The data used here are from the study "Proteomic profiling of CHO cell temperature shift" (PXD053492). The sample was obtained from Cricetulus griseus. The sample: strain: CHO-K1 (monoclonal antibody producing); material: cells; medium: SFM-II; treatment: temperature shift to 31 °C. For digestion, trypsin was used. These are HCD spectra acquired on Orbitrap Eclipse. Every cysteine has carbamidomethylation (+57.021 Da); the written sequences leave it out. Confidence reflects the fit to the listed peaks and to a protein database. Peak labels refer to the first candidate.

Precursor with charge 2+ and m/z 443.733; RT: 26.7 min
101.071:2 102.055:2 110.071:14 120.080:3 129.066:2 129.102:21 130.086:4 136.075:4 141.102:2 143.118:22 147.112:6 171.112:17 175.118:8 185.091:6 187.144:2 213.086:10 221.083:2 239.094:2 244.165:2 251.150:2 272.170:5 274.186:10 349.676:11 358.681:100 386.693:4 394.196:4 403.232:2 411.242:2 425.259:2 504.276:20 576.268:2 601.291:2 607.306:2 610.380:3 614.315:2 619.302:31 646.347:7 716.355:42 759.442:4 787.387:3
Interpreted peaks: {"175.118": "y1", "274.186": "y2", "403.232": "y3", "504.276": "y4", "619.302": "y5", "716.355": "y6", "358.681": "y6^2", "787.387": "y7", "394.196": "y7^2", "171.112": "b2", "601.291": "y5-H2O", "349.676": "y6-H2O^2", "143.118": "a2", "185.091": "internal PD-CO", "213.086": "internal PD", "102.055": "imm E"}
Putative IDs:
#1 VAPDTEVR [99%]
Modifications: none; Intensity explained: 75%; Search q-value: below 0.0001; Measured neutral mass: 885.451 Da